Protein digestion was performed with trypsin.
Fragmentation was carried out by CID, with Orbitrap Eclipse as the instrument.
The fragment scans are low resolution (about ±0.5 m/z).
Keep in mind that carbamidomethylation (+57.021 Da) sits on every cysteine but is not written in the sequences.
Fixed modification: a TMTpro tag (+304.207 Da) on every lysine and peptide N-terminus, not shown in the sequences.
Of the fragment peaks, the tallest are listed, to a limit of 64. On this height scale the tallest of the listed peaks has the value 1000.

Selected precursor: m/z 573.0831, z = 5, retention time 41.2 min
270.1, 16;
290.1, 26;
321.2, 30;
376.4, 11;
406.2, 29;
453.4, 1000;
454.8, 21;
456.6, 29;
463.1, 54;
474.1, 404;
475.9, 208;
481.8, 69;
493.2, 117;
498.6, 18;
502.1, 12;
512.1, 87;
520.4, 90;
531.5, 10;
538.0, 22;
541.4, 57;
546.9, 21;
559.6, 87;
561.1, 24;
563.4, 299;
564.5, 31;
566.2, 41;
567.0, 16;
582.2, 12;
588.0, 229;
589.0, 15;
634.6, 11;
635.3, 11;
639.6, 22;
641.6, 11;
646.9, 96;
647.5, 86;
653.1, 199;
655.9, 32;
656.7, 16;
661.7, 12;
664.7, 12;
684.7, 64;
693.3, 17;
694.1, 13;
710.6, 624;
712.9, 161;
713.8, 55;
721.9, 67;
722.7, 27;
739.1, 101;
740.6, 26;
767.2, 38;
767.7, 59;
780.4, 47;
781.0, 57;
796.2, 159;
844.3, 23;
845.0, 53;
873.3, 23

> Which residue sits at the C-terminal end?
Arginine [R].

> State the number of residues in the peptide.
Length: 24 residues.

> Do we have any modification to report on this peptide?
No modification to report.

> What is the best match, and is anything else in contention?
APKPDGPGGGPGGSHMGGNYGDDR [very high, 99%]

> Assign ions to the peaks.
{"290.1": "y2", "453.4": "b3++", "474.1": "y14+++", "512.1": "y16+++", "559.6": "b5++", "563.4": "y18+++", "588.0": "b6++", "710.6": "y14++", "739.1": "y15++ or y6", "796.2": "y17++ or y7", "844.3": "y18++"}

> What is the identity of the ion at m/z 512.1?
The peak at m/z 512.1 is assigned to y16+++, which represents the last 16 residues (GGPGGSHMGGNYGDDR), charge 3+.

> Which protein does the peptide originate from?
RNA-binding protein FUS (Fus, P56959), residues 442 to 465; it is shared, with other genes numbering 2.

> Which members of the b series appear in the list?
b3, b5 and b6.

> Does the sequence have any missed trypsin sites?
No missed cleavages.